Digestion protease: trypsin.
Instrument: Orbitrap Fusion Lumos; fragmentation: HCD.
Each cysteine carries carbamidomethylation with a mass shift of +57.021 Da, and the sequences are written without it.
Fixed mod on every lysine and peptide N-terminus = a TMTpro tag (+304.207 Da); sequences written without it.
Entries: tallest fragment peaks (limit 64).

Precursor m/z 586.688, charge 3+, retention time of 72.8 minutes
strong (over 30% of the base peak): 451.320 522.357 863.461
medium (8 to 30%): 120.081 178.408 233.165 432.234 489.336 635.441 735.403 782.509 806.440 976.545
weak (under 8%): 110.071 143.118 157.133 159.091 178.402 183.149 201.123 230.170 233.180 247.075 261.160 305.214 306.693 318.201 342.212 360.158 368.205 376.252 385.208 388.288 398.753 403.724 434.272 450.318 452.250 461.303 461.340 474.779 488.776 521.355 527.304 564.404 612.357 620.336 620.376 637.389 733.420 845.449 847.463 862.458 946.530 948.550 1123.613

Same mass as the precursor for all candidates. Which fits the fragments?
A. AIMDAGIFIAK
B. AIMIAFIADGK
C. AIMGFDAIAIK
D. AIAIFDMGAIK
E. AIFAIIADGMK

Select A (AIMDAGIFIAK).

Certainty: 99%
Assignments:
863.46,b6
522.36,y2
451.32,y1
120.08,immonium F
976.55,b7
735.40,b4
635.44,y3
233.17,internal IF-CO
782.51,y4
489.34,b2
806.44,b5
376.25,b1
948.55,a7
620.38,b3
1123.61,b8
305.21,whole tag
247.08,internal MD
261.16,internal IF
360.16,internal IMD
845.45,b6-H2O
461.34,a2